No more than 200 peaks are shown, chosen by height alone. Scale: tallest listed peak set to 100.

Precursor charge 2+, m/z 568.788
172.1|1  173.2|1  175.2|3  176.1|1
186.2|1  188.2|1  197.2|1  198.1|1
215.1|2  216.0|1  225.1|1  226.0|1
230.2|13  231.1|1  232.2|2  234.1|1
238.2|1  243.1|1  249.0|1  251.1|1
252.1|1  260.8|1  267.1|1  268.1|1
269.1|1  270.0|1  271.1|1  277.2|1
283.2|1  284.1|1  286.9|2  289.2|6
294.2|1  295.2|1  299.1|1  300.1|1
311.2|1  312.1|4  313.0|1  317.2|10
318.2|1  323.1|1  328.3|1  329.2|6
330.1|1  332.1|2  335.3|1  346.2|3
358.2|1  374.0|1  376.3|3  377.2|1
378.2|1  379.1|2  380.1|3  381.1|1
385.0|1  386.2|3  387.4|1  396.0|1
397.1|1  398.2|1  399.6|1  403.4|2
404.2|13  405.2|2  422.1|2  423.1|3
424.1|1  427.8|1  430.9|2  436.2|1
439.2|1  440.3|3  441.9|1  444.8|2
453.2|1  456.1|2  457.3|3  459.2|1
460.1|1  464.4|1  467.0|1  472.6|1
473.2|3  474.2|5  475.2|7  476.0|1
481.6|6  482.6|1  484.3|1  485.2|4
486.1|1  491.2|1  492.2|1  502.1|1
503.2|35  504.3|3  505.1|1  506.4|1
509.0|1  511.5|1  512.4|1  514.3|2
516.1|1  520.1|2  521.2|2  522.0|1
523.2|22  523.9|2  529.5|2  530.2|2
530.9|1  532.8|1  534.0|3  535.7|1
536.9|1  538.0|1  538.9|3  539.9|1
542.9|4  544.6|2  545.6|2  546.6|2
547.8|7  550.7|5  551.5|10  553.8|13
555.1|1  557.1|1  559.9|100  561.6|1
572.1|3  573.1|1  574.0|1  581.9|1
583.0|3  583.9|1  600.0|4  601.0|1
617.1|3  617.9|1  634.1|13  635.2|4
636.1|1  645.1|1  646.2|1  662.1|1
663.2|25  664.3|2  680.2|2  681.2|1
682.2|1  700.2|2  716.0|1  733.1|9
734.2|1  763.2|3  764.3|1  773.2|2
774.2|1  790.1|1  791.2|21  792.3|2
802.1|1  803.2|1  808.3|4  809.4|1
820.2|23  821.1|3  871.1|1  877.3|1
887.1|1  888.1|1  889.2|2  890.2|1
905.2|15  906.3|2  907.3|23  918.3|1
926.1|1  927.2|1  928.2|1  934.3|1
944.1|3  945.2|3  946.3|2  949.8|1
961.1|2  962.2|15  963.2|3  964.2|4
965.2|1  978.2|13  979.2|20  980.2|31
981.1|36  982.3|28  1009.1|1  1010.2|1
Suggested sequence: [TMT6plex]-SSVC[Carbamidomethyl]QNGR (0.99)
Mods: a TMT 6/10/11-plex tag on the N-terminus and carbamidomethylation on C4
Elemental formula: C41[13C]4H78N15[15N]O16S
Calculated monoisotopic mass: 1135.5607 Da
Explained intensity: 44%
Cleavages seen: 7 of 7
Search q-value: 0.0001
Neutral mass: 1135.561 Da
Order taken from the database: none
Interpreted peaks:
175.2 y1
346.2 y3
474.2 y4
634.1 y5
733.1 y6
820.2 y7
317.2 b1
404.2 b2
503.2 b3
663.2 b4
791.2 b5
905.2 b6
962.2 b7
617.1 y5-NH3
485.2 b3-H2O
945.2 b7-NH3
289.2 a1
475.2 a3
559.9 prec-H2O++
405.2 b2 M+1
486.1 b3-H2O M+1
504.3 b3 M+1
617.9 y5-NH3 M+1
664.3 b4 M+1
734.2 y6 M+1
792.3 b5 M+1
821.1 y7 M+1
906.3 b6 M+1
946.3 b7-NH3 M+1
963.2 b7 M+1

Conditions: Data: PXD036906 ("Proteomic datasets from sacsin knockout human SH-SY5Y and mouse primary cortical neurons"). The sample comes from Mus musculus. Cleavage enzyme: trypsin. The data were collected using CID fragmentation. The fragment scans are low resolution (about ±0.5 m/z).